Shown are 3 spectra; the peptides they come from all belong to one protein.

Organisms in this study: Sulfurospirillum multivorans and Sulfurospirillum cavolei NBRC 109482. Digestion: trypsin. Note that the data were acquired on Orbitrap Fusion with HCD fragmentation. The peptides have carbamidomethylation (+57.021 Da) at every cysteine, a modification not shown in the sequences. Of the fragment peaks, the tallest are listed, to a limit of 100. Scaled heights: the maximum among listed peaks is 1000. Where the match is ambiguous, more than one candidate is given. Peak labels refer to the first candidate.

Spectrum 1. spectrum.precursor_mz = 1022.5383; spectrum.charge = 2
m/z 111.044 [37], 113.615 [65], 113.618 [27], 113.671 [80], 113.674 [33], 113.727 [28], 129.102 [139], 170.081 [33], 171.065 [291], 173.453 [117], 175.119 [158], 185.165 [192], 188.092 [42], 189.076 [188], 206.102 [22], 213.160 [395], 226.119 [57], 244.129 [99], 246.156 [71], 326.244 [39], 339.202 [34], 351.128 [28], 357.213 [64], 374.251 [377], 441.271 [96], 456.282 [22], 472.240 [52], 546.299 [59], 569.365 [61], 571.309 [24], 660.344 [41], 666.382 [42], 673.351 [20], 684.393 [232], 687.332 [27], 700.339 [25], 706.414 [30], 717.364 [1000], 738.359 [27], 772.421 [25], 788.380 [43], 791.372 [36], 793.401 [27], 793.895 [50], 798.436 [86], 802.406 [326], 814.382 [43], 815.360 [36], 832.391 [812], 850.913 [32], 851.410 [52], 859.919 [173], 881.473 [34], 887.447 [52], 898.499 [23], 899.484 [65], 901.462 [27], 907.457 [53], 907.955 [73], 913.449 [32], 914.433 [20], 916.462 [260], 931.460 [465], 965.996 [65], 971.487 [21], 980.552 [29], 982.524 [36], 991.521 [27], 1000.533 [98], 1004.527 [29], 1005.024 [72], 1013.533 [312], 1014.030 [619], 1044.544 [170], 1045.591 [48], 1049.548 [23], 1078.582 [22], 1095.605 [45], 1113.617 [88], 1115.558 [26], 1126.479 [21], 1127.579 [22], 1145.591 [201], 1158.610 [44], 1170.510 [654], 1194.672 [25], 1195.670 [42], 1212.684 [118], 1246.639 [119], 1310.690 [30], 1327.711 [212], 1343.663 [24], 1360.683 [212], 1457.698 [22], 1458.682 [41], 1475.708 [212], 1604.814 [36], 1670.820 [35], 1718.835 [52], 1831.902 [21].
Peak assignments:
| m/z | ion |
|---|---|
| 175.119 | y1 |
| 246.156 | y2 |
| 374.251 | y3 |
| 546.299 | y5 |
| 660.344 | y6 |
| 717.364 | y7 |
| 832.391 | y8 |
| 931.460 | y9 |
| 1044.544 | y10 |
| 1145.591 | y11 |
| 1246.639 | y12 |
| 1360.683 | y13 |
| 1475.708 | y14 |
| 738.359 | y14^2 |
| 802.406 | y15^2 |
| 1718.835 | y16 |
| 859.919 | y16^2 |
| 1831.902 | y17 |
| 916.462 | y17^2 |
| 965.996 | y18^2 |
| 213.160 | b2 |
| 326.244 | b3 |
| 441.271 | b4 |
| 569.365 | b5 |
| 684.393 | b6 |
| 798.436 | b7 |
| 899.484 | b8 |
| 1000.533 | b9 |
| 1113.617 | b10 |
| 1212.684 | b11 |
| 1327.711 | b12 |
| 1670.820 | b16 |
| 700.339 | y7-NH3 |
| 814.382 | y8-H2O |
| 815.360 | y8-NH3 |
| 913.449 | y9-H2O |
| 914.433 | y9-NH3 |
| 1127.579 | y11-H2O |
| 1343.663 | y13-NH3 |
| 1457.698 | y14-H2O |
| 1458.682 | y14-NH3 |
| 793.401 | y15-H2O^2 |
| 793.895 | y15-NH3^2 |
| 850.913 | y16-H2O^2 |
| 851.410 | y16-NH3^2 |
| 907.457 | y17-H2O^2 |
| 907.955 | y17-NH3^2 |
| 666.382 | b6-H2O |
| 881.473 | b8-H2O |
| 982.524 | b9-H2O |
| 1095.605 | b10-H2O |
| 1194.672 | b11-H2O |
| 1310.690 | b12-NH3 |
| 185.165 | a2 |
| 1013.533 | p-H2O^2 |
| 1014.030 | p-NH3^2 |
| 244.129 | DK internal |
| 357.213 | IDK internal |
| 456.282 | VIDK internal |
| 472.240 | IDKD internal |
First choice: IVIDKDNTTIVN(deam)GNGDKAR
P(correct): 99%

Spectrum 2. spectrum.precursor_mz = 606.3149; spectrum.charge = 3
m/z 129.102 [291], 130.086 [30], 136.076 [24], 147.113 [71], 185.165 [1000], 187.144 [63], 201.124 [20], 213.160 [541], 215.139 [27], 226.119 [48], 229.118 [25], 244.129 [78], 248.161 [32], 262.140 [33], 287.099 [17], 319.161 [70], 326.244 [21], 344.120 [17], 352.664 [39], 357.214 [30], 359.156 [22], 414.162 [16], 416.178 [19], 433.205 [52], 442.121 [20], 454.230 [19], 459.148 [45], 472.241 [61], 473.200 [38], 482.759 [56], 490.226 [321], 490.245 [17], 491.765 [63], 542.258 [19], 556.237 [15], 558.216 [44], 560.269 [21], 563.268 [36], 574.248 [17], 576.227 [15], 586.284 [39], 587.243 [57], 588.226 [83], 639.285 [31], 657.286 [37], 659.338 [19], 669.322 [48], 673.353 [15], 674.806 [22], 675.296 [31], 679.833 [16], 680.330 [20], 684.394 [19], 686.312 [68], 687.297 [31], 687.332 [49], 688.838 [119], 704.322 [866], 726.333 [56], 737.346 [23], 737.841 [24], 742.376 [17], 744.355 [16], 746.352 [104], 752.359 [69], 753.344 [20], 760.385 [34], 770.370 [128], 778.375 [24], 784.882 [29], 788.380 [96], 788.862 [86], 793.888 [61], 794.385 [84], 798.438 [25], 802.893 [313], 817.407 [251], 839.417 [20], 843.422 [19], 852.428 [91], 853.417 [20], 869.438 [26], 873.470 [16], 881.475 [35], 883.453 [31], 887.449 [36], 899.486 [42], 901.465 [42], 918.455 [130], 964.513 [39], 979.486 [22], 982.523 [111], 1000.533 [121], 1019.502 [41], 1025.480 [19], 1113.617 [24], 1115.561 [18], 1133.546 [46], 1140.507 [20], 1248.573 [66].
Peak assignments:
| m/z | ion |
|---|---|
| 147.113 | y1 |
| 262.140 | y2 |
| 319.161 | y3 |
| 433.205 | y4 |
| 490.226 | y5 |
| 704.322 | y7 |
| 352.664 | y7^2 |
| 817.407 | y8 |
| 918.455 | y9 |
| 1019.502 | y10 |
| 1133.546 | y11 |
| 1248.573 | y12 |
| 688.838 | y13^2 |
| 746.352 | y14^2 |
| 802.893 | y15^2 |
| 852.428 | y16^2 |
| 213.160 | b2 |
| 326.244 | b3 |
| 684.394 | b6 |
| 798.438 | b7 |
| 899.486 | b8 |
| 1000.533 | b9 |
| 1113.617 | b10 |
| 129.102 | y1-H2O |
| 130.086 | y1-NH3 |
| 244.129 | y2-H2O |
| 416.178 | y4-NH3 |
| 473.200 | y5-NH3 |
| 587.243 | y6-H2O |
| 588.226 | y6-NH3 |
| 686.312 | y7-H2O |
| 687.297 | y7-NH3 |
| 679.833 | y13-H2O^2 |
| 680.330 | y13-NH3^2 |
| 737.346 | y14-H2O^2 |
| 737.841 | y14-NH3^2 |
| 793.888 | y15-H2O^2 |
| 794.385 | y15-NH3^2 |
| 843.422 | y16-H2O^2 |
| 881.475 | b8-H2O |
| 982.523 | b9-H2O |
| 491.765 | b9-H2O^2 |
| 185.165 | a2 |
| 187.144 | TI-CO internal |
| 201.124 | ID-CO internal |
| 215.139 | TI internal |
| 229.118 | ID internal |
| 287.099 | N(deam)GN internal |
| 344.120 | N(deam)GNG internal |
| 357.214 | IDK internal |
| 359.156 | DKD internal |
| 472.241 | IDKD internal |
First choice: IVIDKDNTTIVN(deam)GNGDK
P(correct): 98%

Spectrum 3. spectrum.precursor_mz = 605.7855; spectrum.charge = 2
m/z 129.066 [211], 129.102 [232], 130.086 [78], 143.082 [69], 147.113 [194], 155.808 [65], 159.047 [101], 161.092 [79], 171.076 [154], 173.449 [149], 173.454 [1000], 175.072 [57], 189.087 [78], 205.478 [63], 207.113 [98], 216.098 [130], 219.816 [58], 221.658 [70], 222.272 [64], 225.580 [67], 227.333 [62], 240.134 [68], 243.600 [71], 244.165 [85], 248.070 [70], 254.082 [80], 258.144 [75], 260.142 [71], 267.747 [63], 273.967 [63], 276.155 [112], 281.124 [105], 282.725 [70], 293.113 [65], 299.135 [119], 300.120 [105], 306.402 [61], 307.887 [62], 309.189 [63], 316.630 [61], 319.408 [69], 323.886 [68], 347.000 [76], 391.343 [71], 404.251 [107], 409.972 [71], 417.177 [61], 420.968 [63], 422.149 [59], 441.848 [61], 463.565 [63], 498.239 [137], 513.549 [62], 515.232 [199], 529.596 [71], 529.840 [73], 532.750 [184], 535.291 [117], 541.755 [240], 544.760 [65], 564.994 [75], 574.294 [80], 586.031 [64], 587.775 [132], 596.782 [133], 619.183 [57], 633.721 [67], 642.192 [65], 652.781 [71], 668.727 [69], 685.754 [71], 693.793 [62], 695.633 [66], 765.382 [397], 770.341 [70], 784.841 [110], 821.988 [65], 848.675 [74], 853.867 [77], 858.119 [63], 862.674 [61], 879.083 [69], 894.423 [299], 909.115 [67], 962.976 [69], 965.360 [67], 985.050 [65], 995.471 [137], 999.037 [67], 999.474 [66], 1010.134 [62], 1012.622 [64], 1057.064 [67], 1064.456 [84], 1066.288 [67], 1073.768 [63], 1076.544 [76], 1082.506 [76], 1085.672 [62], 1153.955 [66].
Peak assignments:
| m/z | ion |
|---|---|
| 147.113 | y1 |
| 276.155 | y2 |
| 404.251 | y3 |
| 535.291 | y4 |
| 765.382 | y6 |
| 894.423 | y7 |
| 995.471 | y8 |
| 498.239 | y8^2 |
| 1082.506 | y9 |
| 541.755 | y9^2 |
| 129.066 | b2 |
| 216.098 | b3 |
| 1064.456 | b10 |
| 129.102 | y1-H2O |
| 130.086 | y1-NH3 |
| 258.144 | y2-H2O |
| 532.750 | y9-H2O^2 |
| 299.135 | b4-H2O |
| 596.782 | p-H2O^2 |
First choice: GASTETEMKEK
P(correct): 99%

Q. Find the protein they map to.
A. Chaperonin GroEL (groL, A0AA86AMM9, Sulfurospirillum multivorans).

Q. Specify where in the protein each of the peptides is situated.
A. IVIDKDNTTIVNGNGDK (322-338), IVIDKDNTTIVNGNGDKAR (322-340), GASTETEMKEK (381-391).

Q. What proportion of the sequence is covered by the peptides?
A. The covered part amounts to 30 of 546 residues (5%).